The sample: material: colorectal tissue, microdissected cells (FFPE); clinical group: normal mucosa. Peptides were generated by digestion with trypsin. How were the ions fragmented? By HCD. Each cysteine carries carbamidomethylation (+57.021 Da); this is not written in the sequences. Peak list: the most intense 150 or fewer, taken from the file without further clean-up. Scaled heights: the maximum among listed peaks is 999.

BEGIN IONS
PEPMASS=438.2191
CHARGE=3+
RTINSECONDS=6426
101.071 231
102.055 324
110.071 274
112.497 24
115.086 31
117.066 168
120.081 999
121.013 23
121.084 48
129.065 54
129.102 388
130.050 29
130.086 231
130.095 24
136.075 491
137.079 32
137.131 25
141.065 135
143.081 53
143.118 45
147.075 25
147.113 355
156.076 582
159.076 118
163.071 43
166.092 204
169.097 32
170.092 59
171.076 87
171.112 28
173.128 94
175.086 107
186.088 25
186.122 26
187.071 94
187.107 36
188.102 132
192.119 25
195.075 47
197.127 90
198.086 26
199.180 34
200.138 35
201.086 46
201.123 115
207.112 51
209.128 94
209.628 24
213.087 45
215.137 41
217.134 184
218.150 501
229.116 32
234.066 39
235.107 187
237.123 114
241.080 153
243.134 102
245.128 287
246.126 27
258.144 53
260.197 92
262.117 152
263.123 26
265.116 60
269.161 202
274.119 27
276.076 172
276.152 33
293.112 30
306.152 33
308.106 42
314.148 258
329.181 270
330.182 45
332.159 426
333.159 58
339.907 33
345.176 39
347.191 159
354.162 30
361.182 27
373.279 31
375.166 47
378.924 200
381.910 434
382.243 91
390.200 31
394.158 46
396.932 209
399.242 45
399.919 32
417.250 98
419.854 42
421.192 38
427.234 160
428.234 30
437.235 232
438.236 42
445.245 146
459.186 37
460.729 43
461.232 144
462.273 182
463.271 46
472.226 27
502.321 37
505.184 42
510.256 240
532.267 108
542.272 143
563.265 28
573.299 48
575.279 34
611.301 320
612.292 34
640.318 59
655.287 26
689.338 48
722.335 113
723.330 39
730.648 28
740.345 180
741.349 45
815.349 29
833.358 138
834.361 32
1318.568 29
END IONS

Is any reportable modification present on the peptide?
The answer is no.

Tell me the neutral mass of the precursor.
Applying (m/z − 1.00728) × 3 yields 1311.635 Da.

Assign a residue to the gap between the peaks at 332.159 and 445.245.
Spacing 113.086 -> leucine or isoleucine (L/I), residue mass 113.084.

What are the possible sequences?
PFSLQETYEAK
Assignment confidence: 99%

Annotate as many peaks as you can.
101.071 is imm Q; 102.055 is imm E; 120.081 is imm F; 121.084 is imm F isotope; 129.102 is y1-H2O; 130.086 is y1-NH3; 136.075 is imm Y; 137.079 is imm Y isotope; 147.113 is y1; 200.138 is y2-H2O; 201.086 is EA internal; 201.123 is y2-NH3; 207.112 is FS-CO internal; 217.134 is a2; 218.150 is y2; 235.107 is FS internal; 237.123 is TY-CO internal; 245.128 is b2; 265.116 is TY internal; 293.112 is YE internal; 306.152 is y5++; 314.148 is b3-H2O; 329.181 is y3-H2O; 330.182 is y3-H2O isotope; 332.159 is b3; 333.159 is b3 isotope; 347.191 is y3; 394.158 is ETY internal; 417.250 is a4; 427.234 is b4-H2O; 428.234 is b4-H2O isotope; 445.245 is b4; 510.256 is y4; 573.299 is b5; 611.301 is y5; 722.335 is y6-H2O; 740.345 is y6; 741.349 is y6 isotope

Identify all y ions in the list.
y1, y2, y3, y4, y5 and y6.